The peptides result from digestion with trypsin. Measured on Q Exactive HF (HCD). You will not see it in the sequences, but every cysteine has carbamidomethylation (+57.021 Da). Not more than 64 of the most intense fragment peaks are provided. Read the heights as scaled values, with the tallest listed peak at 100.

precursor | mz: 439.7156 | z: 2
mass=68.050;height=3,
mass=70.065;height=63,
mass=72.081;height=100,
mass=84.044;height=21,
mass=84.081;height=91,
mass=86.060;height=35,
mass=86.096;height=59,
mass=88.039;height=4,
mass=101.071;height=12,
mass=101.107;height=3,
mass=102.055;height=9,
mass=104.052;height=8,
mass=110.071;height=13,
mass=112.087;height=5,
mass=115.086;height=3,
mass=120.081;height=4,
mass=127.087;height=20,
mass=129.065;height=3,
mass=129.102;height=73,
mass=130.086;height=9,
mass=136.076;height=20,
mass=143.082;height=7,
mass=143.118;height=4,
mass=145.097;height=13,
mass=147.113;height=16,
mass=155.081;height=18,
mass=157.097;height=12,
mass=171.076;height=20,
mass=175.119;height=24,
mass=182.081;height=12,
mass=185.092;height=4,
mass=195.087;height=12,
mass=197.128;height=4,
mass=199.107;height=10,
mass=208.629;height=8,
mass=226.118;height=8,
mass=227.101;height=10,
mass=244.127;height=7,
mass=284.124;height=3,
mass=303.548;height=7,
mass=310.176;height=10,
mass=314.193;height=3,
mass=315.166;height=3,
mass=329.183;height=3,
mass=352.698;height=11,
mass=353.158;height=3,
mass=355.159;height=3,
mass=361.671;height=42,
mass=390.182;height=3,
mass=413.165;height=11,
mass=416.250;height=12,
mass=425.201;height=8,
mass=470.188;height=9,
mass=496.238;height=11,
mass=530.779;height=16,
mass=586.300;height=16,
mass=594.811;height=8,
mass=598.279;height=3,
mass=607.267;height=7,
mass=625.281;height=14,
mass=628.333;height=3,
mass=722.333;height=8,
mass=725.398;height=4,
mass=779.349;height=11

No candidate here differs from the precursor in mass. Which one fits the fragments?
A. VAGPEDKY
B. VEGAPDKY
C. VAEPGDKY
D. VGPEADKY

D: VGPEADKY. How many b and y ions does each candidate match? 5 for A, 5 for B, 5 for C and 10 for D.

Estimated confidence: very strong, 99%
Annotation: {"Imm-P": 70.065, "Imm-V": 72.081, "Imm-E-H2O": 84.044, "Imm-K-NH3": 84.081, "Imm-D": 88.039, "Imm-K": 101.107, "Imm-E": 102.055, "int GP-CO": 127.087, "a2": 129.102, "Imm-Y": 136.076, "int GP": 155.081, "b2": 157.097, "y1": 182.081, "int PE-CO": 199.107, "int PE": 227.101, "int DK": 244.127, "int GPE": 284.124, "y2": 310.176, "int ADK": 315.166, "y6-NH3 2+": 353.158, "int GPEA": 355.159, "y6 2+": 361.671, "y7 2+": 390.182, "int PEAD": 413.165, "y3": 425.201, "y4": 496.238, "y5-H2O": 607.267, "y5": 625.281, "y6": 722.333, "y7": 779.349}